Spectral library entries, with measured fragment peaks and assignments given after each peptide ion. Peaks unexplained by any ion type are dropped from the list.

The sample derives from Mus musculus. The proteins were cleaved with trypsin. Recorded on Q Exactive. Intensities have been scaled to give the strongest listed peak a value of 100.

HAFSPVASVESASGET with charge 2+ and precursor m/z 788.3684
187.071 = 6 <GE internal>
209.104 = 9 <b2>
231.097 = 10 <y2-H2O>
274.104 = 10 <SGE internal>
288.119 = 12 <y3-H2O>
338.161 = 11 <b3-H2O>
356.171 = 9 <b3>
375.151 = 12 <y4-H2O>
390.196 = 28 <b8-H2O²⁺>
399.201 = 14 <b8²⁺>
425.193 = 14 <b4-H2O>
439.730 = 38 <b9-H2O²⁺>
443.204 = 20 <b4>
448.735 = 7 <b9²⁺>
513.256 = 7 <b10²⁺>
639.326 = 47 <b6>
682.369 = 9 <a7>
692.349 = 11 <b7-H2O>
710.363 = 71 <b7>
769.401 = 6 <a8>
779.385 = 100 <b8-H2O>
797.396 = 91 <b8>
868.470 = 13 <a9>
878.450 = 50 <b9-H2O>
896.463 = 54 <b9>
997.509 = 9 <a10>
1007.502 = 15 <b10-H2O>
1025.506 = 83 <b10>
1084.543 = 6 <a11>
1094.526 = 61 <b11-H2O>
1112.542 = 33 <b11>
1155.575 = 18 <a12>
1165.569 = 49 <b12-H2O>
1183.576 = 39 <b12>
1252.603 = 15 <b13-H2O>
1270.606 = 22 <b13>
1309.617 = 17 <b14-H2O>
1327.625 = 15 <b14>
Assignment confidence: very high

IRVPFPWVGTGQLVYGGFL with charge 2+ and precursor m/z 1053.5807
253.166 = 1 <b2-NH3>
270.193 = 1 <b2>
278.114 = 2 <YGG internal>
279.171 = 2 <y2>
284.139 = 2 <PW internal>
369.260 = 2 <b3>
383.209 = 1 <PWV internal>
556.287 = 2 <y5>
585.388 = 7 <a5>
613.384 = 12 <b5>
669.872 = 5 <b12²⁺>
868.526 = 6 <a7>
896.516 = 14 <b7>
967.591 = 18 <a8>
995.583 = 24 <b8>
1153.654 = 4 <b10>
1210.680 = 6 <b11>
1310.740 = 15 <a12>
1338.735 = 31 <b12>
1423.816 = 44 <a13>
1451.813 = 29 <b13>
1522.893 = 100 <a14>
1550.882 = 51 <b14>
1685.952 = 33 <a15>
1713.938 = 8 <b15>
1770.947 = 6 <b16>
1827.973 = 19 <b17>
Assignment confidence: very high

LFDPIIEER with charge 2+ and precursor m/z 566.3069
86.097 = 4 <imm(L/I)>
120.081 = 4 <imm(F)>
175.119 = 2 <y1>
183.149 = 2 <PI-CO internal>
211.144 = 1 <PI internal>
233.165 = 7 <a2>
261.160 = 2 <b2>
304.162 = 4 <y2>
326.171 = 1 <DPI internal>
378.715 = 3 <y6²⁺>
433.205 = 3 <y3>
546.288 = 15 <y4>
659.372 = 12 <y5>
756.425 = 100 <y6>
871.450 = 29 <y7>
1018.523 = 3 <y8>
Assignment confidence: very high

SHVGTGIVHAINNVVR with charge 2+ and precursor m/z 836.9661
225.098 = 9 <b2>
324.167 = 5 <b3>
381.189 = 1 <b4>
461.766 = 2 <y8²⁺>
464.224 = 1 <b5-H2O>
521.250 = 1 <b6-H2O>
539.257 = 2 <b6>
601.340 = 3 <y5>
624.349 = 2 <a7>
652.344 = 5 <b7>
675.386 = 3 <y13²⁺>
714.423 = 5 <y6>
724.921 = 9 <y14²⁺>
751.413 = 3 <b8>
785.463 = 14 <y7>
793.444 = 1 <y15²⁺>
827.959 = 4 <prec-H2O²⁺>
888.469 = 5 <b9>
905.491 = 2 <y8-NH3>
922.522 = 33 <y8>
959.498 = 2 <b10>
1021.592 = 31 <y9>
1134.681 = 8 <y10>
1191.700 = 28 <y11>
1292.749 = 18 <y12>
1331.754 = 12 <y13-H2O>
1349.766 = 100 <y13>
1430.815 = 6 <y14-H2O>
1448.833 = 48 <y14>
Assignment confidence: very high